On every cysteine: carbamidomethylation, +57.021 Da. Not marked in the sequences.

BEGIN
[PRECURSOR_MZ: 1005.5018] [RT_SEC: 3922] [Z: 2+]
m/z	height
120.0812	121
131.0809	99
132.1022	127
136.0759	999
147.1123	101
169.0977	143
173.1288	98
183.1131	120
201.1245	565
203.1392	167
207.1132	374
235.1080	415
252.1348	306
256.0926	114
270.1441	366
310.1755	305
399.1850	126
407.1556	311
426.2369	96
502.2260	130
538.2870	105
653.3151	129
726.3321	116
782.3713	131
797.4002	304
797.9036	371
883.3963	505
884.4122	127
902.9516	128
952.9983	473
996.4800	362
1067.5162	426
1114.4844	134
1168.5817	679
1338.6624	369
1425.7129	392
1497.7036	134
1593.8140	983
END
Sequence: VTSEPASGLTALTEDLDYK
How sure: high
PTMs: none
Formula: C87H140N20O34
Calculated mass: 2008.9841 Da
Precursor mass error: +2.5 ppm
Bond coverage: 13 of 18
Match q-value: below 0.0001
Neutral mass: 2008.989 Da
Residues whose order the peaks leave open: V1-T2, S3-E4, P5-A6, G8-L9, L16-D17
Peak identities: 136.0759 -> Imm-Y, 147.1123 -> y1, 169.0977 -> internal PA, 173.1288 -> a2, 183.1131 -> b2-H2O, 201.1245 -> b2, 270.1441 -> b3-H2O, 310.1755 -> y2, 399.1850 -> b4-H2O, 426.2369 -> internal PASGL, 538.2870 -> y4, 653.3151 -> y5, 782.3713 -> y6, 797.4002 -> y15 2+, 797.9036 -> y15 2+ isotope, 883.3963 -> y7, 996.4800 -> y8, 1067.5162 -> y9, 1168.5817 -> y10, 1338.6624 -> y12, 1425.7129 -> y13, 1593.8140 -> y15

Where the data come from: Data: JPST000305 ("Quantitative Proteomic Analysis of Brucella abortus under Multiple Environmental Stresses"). The sample was sourced from Brucella abortus. Recorded for this sample: strain: 104-M; material: cells. The digestion used trypsin. Measurements were performed with Q Exactive as the instrument.